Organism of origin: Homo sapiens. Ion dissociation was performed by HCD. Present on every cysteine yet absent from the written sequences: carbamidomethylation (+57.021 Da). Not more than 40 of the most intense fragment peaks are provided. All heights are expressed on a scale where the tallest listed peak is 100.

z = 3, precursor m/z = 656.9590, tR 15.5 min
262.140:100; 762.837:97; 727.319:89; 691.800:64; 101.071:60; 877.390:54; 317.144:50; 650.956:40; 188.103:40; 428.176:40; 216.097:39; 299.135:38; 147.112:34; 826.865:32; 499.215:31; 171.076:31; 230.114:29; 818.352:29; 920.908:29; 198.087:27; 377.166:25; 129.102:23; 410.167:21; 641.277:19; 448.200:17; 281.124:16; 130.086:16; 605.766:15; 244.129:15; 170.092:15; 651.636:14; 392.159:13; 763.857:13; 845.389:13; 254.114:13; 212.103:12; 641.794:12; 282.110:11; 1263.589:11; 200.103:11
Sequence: QSTQAATASSRNSCAADDK - secure, 99%
Modifications: only the fixed ones | Chemical formula: C74H125N27O34S | Theoretical neutral mass: 1967.8603 Da | Share of listed intensity explained: 84% | Cleavages seen: 11 of 18 | Precursor neutral mass: 1967.855 Da | Residues the ladder does not order: A8-A15
Annotated peaks:
101.071,a1
129.102,y1-H2O
130.086,y1-NH3
147.112,y1
188.103,a2
198.087,b2-H2O
200.103,internal-QA
212.103,internal-TQ-H2O
216.097,b2
230.114,internal-TQ
244.129,y2-H2O
262.140,y2
299.135,b3-H2O
317.144,b3
377.166,y3
428.176,b4-NH3
448.200,y4
499.215,b5-NH3
641.277,y12²⁺
650.956,parent-H2O³⁺
691.800,y13²⁺
727.319,y14²⁺
762.837,y15²⁺
818.352,y16-NH3²⁺
826.865,y16²⁺
877.390,y17²⁺
920.908,y18²⁺